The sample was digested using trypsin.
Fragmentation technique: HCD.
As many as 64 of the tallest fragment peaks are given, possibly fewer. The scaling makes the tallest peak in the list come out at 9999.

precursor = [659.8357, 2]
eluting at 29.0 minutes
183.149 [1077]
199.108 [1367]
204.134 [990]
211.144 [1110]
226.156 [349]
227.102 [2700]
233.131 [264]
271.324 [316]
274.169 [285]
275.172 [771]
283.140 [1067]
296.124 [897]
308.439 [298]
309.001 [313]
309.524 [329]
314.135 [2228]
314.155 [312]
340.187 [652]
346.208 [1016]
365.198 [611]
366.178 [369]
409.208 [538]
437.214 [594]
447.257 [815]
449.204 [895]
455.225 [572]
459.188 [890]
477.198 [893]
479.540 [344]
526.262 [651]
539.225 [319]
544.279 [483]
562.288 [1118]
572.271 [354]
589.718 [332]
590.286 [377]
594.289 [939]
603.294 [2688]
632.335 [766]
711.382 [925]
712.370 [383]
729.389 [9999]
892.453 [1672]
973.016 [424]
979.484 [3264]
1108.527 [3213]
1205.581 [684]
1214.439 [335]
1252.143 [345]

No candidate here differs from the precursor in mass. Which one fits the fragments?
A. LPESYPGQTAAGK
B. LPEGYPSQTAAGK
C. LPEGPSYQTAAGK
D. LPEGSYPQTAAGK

(A)
Number of matched b and y ions: 15 for A, 10 for B, 10 for C and 10 for D.

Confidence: secure
Fragment ions: 183.15 a2, 199.11 internal-PE-CO, 204.13 y2, 211.14 b2, 227.10 internal-PE, 275.17 y3, 283.14 internal-PGQ, 296.12 internal-PES-H2O, 314.14 internal-PES, 340.19 b3, 346.21 y4, 365.20 y8²⁺, 409.21 b4-H2O, 447.26 y5, 455.23 internal-PGQTA, 477.20 internal-PESY, 526.26 internal-PGQTAA, 562.29 a5, 572.27 b5-H2O, 590.29 b5, 594.29 y12-H2O²⁺, 603.29 y12²⁺, 632.34 y7, 711.38 y8-H2O, 712.37 y8-NH3, 729.39 y8, 892.45 y9, 979.48 y10, 1108.53 y11, 1205.58 y12